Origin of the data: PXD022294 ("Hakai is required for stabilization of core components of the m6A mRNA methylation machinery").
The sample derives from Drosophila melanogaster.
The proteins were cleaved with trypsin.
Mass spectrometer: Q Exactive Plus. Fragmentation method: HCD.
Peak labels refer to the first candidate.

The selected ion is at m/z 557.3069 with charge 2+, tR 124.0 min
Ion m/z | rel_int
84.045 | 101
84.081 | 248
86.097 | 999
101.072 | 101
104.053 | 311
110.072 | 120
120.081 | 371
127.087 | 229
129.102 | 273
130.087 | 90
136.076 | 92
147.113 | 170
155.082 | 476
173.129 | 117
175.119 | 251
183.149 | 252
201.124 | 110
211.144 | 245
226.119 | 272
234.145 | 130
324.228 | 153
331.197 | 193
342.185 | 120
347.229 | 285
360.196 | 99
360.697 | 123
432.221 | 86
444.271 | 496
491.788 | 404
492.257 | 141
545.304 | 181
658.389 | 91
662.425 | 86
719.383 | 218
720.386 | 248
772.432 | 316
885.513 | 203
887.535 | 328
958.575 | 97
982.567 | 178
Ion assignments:
y1 +R 175.119
y3 +QE 432.221
y4 +I 545.304
y5 +I 658.389
y6 +N 772.432
y7 +L 885.513
y8 +P 982.567
y8++ 491.788
b3 +MPL 342.185
E-H2O immonium 84.045
L/I immonium 86.097
Q immonium 101.072
M immonium 104.053
Candidate peptides:
#1 MPLNIIQER (high, 99%)
PTMs: none
Chemical formula: C48H84N14O14S
Calculated mass: 1112.6012 Da
Intensity explained: 37%
Bond coverage: 7 of 8
Protein match: Phosphoinositide 3-kinase (Pi3K68D, Q9VTN5)
Observed mass: 1112.599 Da
Residues whose order the peaks leave open: Q7-E8